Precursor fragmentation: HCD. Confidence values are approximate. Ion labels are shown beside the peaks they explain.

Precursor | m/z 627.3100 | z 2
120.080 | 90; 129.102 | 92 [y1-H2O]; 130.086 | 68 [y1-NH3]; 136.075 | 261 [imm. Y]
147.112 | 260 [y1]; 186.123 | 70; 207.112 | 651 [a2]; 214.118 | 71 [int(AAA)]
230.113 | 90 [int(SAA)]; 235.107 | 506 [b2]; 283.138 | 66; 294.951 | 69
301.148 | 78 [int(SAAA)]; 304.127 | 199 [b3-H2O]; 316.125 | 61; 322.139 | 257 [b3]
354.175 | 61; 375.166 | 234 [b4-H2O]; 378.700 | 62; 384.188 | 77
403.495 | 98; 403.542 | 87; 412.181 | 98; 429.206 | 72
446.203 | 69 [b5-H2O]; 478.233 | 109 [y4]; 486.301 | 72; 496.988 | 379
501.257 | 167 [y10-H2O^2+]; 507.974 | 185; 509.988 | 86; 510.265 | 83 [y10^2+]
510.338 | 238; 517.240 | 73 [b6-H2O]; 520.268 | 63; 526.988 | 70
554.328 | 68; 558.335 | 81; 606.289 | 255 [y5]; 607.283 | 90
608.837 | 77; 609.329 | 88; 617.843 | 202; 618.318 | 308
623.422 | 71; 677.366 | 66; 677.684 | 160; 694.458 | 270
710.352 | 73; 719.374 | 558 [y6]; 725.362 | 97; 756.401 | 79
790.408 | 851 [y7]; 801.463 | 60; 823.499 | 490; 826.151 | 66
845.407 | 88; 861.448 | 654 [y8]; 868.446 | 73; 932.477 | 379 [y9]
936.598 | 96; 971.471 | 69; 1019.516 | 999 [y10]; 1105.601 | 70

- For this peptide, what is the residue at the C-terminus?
  Residue: lysine (K).

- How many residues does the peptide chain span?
  Its length is 12 residues.

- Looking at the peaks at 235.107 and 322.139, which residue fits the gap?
  Gap of 87.032 observed, consistent with residue mass 87.032 for serine (S).

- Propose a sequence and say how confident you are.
  AYSAAALQEAMK 99%

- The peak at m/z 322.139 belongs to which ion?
  At m/z 322.139 the ion is b3, which denotes the first 3 residues (AYS), charge 1+.

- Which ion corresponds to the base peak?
  Peak m/z 1019.516 -> y10: the last 10 residues (SAAALQEAMK), charge 1+.